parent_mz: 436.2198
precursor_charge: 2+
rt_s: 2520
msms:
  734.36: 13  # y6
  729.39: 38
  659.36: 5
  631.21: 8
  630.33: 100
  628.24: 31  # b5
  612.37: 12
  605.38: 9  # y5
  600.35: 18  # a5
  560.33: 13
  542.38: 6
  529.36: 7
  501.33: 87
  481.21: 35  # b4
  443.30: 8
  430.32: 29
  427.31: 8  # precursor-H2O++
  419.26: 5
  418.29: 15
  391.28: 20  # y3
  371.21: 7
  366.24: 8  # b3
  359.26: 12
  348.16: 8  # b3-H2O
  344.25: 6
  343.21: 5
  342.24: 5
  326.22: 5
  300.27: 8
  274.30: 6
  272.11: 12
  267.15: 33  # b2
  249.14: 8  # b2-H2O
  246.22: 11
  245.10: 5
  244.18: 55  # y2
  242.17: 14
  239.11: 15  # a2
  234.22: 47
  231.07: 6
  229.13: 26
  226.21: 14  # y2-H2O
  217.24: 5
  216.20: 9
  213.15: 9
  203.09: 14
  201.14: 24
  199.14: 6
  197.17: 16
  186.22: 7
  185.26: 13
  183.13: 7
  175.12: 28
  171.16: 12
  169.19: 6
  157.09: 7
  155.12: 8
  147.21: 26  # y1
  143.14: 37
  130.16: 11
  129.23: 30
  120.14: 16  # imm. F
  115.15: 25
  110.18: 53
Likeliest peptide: HEVDFPK
Confidence: very high
Other possibilities: none close
Modified residues: none
Molecular formula: C40H58N10O12
Precursor error: +1.7 ppm
Matched intensity: 28%
Cleavages seen: 6 of 6
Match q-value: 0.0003

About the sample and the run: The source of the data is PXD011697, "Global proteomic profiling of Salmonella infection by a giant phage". This sample is of Salmonella phage SPN3US origin. Conditions of this sample: material: cells; medium: M9CA medium with glucose. Cleavage enzyme: trypsin. The measurements were made on Orbitrap Fusion Lumos. Fragment tolerance: 0.5 m/z.